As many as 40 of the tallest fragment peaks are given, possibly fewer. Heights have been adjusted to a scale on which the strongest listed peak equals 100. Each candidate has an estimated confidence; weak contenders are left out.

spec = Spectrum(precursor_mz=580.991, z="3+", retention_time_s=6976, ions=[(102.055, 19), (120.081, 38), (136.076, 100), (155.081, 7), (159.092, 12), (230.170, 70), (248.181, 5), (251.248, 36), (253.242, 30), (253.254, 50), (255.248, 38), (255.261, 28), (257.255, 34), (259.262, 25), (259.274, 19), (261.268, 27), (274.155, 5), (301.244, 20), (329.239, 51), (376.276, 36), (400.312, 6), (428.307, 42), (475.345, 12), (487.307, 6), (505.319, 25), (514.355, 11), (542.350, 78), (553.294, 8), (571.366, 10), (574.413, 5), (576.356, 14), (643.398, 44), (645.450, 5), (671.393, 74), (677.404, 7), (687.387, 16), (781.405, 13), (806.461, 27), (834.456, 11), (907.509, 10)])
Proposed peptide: (tmt)-HGEIDWEAVVK(tmt) (0.90)
PTMs: a TMT 6/10/11-plex tag on the N-terminus and a TMT 6/10/11-plex tag on K11; Molecular formula: C74[13C]8H127N17[15N]2O22; Theoretical neutral mass: 1739.9612 Da; Intensity explained: 17%; Bond coverage: 6 of 10; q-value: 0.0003
Assigned peaks:
376.28	y1 +K(tmt)
475.35	y2 +V
574.41	y3 +V
645.45	y4 +A
553.29	b3 +(tmt)-HGE
781.41	b5 +ID
102.06	imm(E)
159.09	imm(W)
230.17	whole tag

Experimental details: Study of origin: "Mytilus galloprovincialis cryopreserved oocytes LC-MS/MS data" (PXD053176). The sample was obtained from Mytilus galloprovincialis. Sample details: material: oocytes; multiplexed conditions: seawater control, DMSO 1.5 M, ethylene glycol 1.5 M, each cryoprotectant with flash freezing or monitored slow freezing; fraction: 4. The enzyme used for digestion was trypsin. Instrument = LTQ Orbitrap Elite.